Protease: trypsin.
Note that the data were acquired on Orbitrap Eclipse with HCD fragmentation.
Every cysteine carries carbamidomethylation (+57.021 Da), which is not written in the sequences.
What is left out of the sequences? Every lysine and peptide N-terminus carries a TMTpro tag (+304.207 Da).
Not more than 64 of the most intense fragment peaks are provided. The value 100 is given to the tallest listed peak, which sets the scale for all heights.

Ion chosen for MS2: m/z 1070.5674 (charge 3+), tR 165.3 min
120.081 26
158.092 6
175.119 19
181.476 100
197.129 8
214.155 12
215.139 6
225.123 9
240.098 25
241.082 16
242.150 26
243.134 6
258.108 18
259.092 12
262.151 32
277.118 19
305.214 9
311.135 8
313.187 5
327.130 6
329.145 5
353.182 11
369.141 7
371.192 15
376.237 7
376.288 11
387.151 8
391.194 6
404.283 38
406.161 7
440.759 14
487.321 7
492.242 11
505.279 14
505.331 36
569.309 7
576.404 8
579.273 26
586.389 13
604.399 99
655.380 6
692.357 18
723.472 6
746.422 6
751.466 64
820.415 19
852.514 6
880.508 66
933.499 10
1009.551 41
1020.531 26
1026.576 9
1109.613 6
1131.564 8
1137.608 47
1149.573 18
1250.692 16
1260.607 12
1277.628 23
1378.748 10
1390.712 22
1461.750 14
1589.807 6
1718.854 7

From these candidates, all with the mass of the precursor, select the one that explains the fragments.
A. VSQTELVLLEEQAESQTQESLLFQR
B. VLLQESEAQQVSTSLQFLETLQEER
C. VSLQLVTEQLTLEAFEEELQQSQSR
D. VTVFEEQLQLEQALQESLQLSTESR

The peptide is VTVFEEQLQLEQALQESLQLSTESR (D). Looking at matched b and y ions, we get 3 for A, 2 for B, 4 for C and 24 for D.

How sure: 99%
Labelled peaks: 120.081 [imm. F]; 158.092 [y1-NH3]; 175.119 [y1]; 214.155 [QL-CO internal]; 215.139 [LE-CO internal]; 225.123 [LE-H2O internal]; 240.098 [EQ-H2O internal]; 241.082 [EE-H2O internal]; 242.150 [QL internal]; 243.134 [LE internal]; 258.108 [EQ internal]; 259.092 [EE internal]; 262.151 [y2]; 277.118 [FE internal]; 305.214 [intact tag]; 311.135 [EQA-H2O internal]; 313.187 [QAL internal]; 329.145 [EQA internal]; 353.182 [EQL-H2O internal]; 369.141 [EEQ-H2O internal]; 371.192 [EQL internal]; 376.288 [a1]; 387.151 [EEQ internal]; 391.194 [y3]; 404.283 [b1]; 406.161 [FEE internal]; 487.321 [b2-H2O]; 492.242 [y4]; 505.331 [b2]; 576.404 [a3]; 579.273 [y5]; 586.389 [b3-H2O]; 604.399 [b3]; 692.357 [y6]; 723.472 [a4]; 751.466 [b4]; 820.415 [y7]; 852.514 [a5]; 880.508 [b5]; 933.499 [y8]; 1009.551 [b6]; 1020.531 [y9]; 1109.613 [a7]; 1131.564 [y10-H2O]; 1137.608 [b7]; 1149.573 [y10]; 1250.692 [b8]; 1260.607 [y11-NH3]; 1277.628 [y11]; 1378.748 [b9]; 1390.712 [y12]; 1461.750 [y13]; 1589.807 [y14]; 1718.854 [y15]